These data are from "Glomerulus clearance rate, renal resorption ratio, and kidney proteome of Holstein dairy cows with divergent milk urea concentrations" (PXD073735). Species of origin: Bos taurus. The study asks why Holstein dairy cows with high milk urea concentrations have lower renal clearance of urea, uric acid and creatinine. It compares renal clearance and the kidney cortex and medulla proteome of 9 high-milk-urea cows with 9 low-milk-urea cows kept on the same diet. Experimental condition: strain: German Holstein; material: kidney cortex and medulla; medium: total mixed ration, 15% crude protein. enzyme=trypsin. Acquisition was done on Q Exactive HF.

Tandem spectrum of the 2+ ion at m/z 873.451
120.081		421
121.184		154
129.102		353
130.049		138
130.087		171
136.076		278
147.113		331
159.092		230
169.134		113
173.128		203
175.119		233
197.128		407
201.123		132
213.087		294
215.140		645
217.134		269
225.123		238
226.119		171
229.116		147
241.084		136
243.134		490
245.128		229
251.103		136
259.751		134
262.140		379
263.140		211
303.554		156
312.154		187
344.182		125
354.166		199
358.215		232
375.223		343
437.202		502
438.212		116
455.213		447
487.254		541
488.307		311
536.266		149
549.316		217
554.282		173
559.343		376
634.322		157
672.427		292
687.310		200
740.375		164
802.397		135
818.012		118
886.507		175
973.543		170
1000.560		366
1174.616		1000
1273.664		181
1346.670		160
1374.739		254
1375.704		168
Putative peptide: ELETVC[Propionamide]NDVLALLDK, high, 99%
Calculated monoisotopic mass: 1744.8917 Da | Intensity explained: 51% | Organism: Bos taurus | Residues the ladder does not order: E1-L2, D8-V9
Peak identities:
147.11 → y1
262.14 → y2
375.22 → y3
488.31 → y4
559.34 → y5
672.43 → y6
886.51 → y8
1000.56 → y9
1174.62 → y10
1273.66 → y11
1374.74 → y12
243.13 → b2
129.10 → y1-H2O
130.09 → y1-NH3
225.12 → b2-H2O
354.17 → b3-H2O
455.21 → b4-H2O
554.28 → b5-H2O
215.14 → a2
344.18 → a3
173.13 → TV-CO internal
201.12 → TV internal
229.12 → LD internal